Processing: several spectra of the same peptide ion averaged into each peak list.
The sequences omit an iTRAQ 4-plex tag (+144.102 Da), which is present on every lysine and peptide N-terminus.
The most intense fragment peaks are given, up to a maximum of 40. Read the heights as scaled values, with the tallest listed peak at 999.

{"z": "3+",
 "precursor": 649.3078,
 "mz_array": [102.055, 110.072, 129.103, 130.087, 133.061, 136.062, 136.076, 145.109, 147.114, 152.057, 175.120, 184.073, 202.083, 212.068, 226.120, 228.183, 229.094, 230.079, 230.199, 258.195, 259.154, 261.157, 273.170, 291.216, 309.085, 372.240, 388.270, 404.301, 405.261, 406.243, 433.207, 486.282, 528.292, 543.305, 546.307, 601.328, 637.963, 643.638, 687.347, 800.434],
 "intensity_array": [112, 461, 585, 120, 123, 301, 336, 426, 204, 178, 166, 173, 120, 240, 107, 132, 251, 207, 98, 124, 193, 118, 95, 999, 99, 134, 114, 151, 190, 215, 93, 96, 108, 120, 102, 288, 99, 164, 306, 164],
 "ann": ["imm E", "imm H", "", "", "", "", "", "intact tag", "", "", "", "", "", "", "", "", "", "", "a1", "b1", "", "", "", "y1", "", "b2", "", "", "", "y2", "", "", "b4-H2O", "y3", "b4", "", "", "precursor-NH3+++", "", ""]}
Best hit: LNSSVEDGNDNNHDK (prob. 90%)
Calculated mass: 1944.9017 Da
Explained intensity: 37%
Backbone bonds with an ion: 6 of 14
Residues whose order the peaks leave open: V5-N12

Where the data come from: The sample was obtained from Plasmodium falciparum. The spectra were recorded with HCD fragmentation.